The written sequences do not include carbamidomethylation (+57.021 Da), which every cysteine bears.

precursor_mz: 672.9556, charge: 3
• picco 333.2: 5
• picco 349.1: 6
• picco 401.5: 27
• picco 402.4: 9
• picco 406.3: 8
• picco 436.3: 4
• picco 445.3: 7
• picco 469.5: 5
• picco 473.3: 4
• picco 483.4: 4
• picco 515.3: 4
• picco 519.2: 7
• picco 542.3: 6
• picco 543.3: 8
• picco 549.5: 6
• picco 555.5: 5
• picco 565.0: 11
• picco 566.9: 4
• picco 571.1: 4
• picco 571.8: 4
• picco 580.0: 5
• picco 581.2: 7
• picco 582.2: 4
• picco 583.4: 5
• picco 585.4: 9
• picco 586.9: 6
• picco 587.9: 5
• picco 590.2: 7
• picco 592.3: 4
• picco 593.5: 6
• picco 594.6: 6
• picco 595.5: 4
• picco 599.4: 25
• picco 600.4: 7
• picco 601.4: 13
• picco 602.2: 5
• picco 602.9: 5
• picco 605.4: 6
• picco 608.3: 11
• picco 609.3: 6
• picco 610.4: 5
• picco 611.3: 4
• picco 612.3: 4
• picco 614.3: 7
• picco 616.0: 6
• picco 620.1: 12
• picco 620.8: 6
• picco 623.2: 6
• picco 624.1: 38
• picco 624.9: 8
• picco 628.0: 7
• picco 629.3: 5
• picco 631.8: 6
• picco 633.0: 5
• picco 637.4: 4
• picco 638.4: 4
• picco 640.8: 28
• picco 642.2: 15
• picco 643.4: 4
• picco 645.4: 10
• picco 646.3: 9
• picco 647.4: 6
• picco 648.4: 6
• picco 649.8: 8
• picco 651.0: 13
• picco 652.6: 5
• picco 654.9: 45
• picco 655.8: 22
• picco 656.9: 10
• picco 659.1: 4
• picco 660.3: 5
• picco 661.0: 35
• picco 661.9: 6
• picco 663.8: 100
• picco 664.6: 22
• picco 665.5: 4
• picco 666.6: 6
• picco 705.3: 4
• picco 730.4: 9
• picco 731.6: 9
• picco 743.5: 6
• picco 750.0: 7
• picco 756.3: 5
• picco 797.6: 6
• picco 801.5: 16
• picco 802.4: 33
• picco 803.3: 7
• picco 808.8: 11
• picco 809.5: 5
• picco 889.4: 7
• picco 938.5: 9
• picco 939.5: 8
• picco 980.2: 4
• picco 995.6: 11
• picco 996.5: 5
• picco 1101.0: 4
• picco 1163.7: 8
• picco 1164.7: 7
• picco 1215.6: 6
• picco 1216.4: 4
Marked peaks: 333.2: y3+; 519.2: y5+; 705.3: y7+; 802.4: y8+; 889.4: y9+; 808.8: y20++; 756.3: b9+; 565.0: b15++; 1215.6: b16+; 608.3: b16++; 599.4: b16-H2O++; 803.3: y8+ isotope; 1216.4: b16+ isotope
Possible peptides: {"PESSPGGGSGGGGGSSPGEADTGR": "good, 90%"}
Elemental formula: C77H121N27O37; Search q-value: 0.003; Precursor neutral mass: 2015.845 Da; Order not fixed by the main ion series: P1-S4, P5-S9, G10-S15, G18-E19, A20-D21, T22-R24

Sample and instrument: Experimental condition: run type: standard; material: synthetic tryptic peptide pool. MS2 spectra: CID, acquired on Orbitrap Fusion ETD. Fragment m/z values are accurate only to about 0.5. The peptides are synthetic standards.